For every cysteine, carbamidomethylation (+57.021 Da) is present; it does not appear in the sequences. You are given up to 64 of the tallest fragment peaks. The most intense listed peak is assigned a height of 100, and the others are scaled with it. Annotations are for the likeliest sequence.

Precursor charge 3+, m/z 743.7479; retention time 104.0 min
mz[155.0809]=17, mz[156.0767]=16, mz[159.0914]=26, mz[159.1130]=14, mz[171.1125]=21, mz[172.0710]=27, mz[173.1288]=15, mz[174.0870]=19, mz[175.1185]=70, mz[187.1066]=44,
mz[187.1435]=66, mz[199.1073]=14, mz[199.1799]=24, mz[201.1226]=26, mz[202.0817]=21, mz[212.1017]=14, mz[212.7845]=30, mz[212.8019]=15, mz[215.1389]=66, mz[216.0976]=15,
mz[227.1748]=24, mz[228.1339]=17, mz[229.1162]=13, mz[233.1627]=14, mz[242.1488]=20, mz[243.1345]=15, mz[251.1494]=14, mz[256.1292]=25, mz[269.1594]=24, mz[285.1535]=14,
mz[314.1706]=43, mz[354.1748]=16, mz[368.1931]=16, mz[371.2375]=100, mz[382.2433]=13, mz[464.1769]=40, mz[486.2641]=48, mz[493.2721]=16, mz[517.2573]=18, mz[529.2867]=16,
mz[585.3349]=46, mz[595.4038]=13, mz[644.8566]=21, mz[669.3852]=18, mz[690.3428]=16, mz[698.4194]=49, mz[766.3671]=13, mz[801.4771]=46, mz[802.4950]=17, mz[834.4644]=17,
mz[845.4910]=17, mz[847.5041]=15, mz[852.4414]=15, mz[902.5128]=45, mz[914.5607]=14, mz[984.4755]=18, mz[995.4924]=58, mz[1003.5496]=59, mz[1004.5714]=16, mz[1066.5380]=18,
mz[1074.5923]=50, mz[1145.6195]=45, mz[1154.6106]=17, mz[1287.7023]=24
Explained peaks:
- b2-H2O+, 155.0809
- y1+, 175.1185
- b3-H2O+, 256.1292
- internal LEA, 314.1706
- y3+, 371.2375
- y4+, 486.2641
- y9-H2O++, 493.2721
- y10-NH3++, 529.2867
- y5+, 585.3349
- y6+, 698.4194
- y7+, 845.4910
- y8+, 902.5128
- y9+, 1003.5496
- y10+, 1074.5923
- y11+, 1145.6195
Suggested sequence: ATTAALLLEAQAATGFLVDPVR selected as M+1
Conf.: 90%
Mods: none; Monoisotopic mass: 2227.2212 Da; Protein match: Plectin (PLEC, Q15149); Protein positions: 3519-3540; Observed mass: 2228.222 Da (M+1 peak); Order not shown by the fragments: A1-Q11, P20-V21

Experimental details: Source species: Homo sapiens. Sample details: material: lung tissue; clinical group: lung adenocarcinoma tumor; method: nanoLC-MS/MS, Q Exactive Plus, data-dependent, label-free. The digest was prepared with trypsin. For these spectra the fragmentation method was HCD.